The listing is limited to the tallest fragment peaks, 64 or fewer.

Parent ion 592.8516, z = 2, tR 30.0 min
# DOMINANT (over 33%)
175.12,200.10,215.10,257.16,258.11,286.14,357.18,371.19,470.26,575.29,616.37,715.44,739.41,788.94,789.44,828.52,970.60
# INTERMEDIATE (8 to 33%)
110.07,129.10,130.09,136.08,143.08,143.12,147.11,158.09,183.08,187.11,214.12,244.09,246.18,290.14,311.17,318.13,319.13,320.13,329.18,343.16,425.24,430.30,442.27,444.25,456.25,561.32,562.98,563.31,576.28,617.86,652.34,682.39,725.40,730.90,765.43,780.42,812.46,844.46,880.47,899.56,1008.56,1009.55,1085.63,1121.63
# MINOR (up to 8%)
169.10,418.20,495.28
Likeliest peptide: VDAALVGEALVK
How sure: very strong
Monoisotopic mass: 1183.6812 Da
Precursor mass error: +6.2 ppm
Matched intensity: 48%
Bond coverage: 9 of 11
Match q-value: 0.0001
Order not shown by the fragments: G7-E8, A9-L10
Assigned peaks: 616.37 = y6, 715.44 = y7, 286.14 = b3, 828.52 = y8, 215.10 = b2, 357.18 = b4, 371.19 = int(DAAL), 258.11 = int(DAA), 470.26 = b5, 970.60 = y10, 899.56 = y9, 129.10 = y1-H2O, 1085.63 = y11, 147.11 = y1, 187.11 = a2, 442.27 = a5, 430.30 = y4, 130.09 = y1-NH3, 329.18 = a4, 246.18 = y2

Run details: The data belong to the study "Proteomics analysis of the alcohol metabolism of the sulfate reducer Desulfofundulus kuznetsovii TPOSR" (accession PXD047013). The material is from Desulfofundulus sp. TPOSR. Recorded for this sample: strain: TPOSR (DSM 110707); genome: GCF_011393055.1; material: cells; treatment: lactate (20 mM) as electron donor; time: mid-exponential phase. Protease used: trypsin. Instrument used: Orbitrap Exploris 480. Fragmentation used: HCD.